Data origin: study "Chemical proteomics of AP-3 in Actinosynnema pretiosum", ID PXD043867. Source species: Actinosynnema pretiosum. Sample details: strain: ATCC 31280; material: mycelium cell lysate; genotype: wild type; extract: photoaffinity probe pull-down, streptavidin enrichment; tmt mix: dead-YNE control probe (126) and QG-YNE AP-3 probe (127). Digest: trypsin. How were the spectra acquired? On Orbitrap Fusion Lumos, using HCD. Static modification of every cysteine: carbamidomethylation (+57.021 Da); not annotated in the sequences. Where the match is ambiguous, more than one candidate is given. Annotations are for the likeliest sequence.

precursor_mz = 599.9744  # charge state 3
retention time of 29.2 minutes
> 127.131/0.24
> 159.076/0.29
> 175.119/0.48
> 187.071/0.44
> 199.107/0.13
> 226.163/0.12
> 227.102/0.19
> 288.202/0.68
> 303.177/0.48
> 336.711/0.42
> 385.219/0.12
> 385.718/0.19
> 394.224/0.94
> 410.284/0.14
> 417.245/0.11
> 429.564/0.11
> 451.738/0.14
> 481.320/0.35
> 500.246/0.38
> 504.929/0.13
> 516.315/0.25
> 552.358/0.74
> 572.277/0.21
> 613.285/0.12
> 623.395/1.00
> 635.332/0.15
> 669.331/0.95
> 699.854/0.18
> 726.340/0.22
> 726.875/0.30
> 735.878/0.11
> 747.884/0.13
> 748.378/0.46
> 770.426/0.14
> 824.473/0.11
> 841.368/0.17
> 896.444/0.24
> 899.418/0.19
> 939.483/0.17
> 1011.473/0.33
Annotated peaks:
* 394.224 = y(6)++
* 288.202 = y(2)
* 175.119 = y(1)
* 748.378 = y(12)-NH3++
* 187.071 = b(2)
* 336.711 = y(5)++
* 500.246 = y(8)-H2O++
* 1011.473 = b(9)
* 159.076 = a(2)
* 516.315 = y(4)
* 896.444 = b(8)
* 726.340 = internal PELRDD
* 227.102 = internal PE
* 699.854 = y(11)-NH3++
* 635.332 = y(10)-NH3++
* 451.738 = y(7)++
* 199.107 = internal PE-CO
* 504.929 = y(12)+++
* 747.884 = y(12)-H2O++
* 385.219 = y(6)-H2O++
* 417.245 = y(3)
Best hit: DAVPELRDDDRVEIR
Conf.: secure
PTMs: none; Molecular formula: C74H124N24O28; Calculated mass: 1796.9017 Da; Error: -0.2 ppm; Explained intensity: 52%; Backbone bonds with an ion: 9 of 14; Protein match: O-methyltransferase family 2 (KCV87_04075, A0A1U9Y7P9); Observed mass: 1796.901 Da; Stretches of unproven order: D1-A2, P4-D8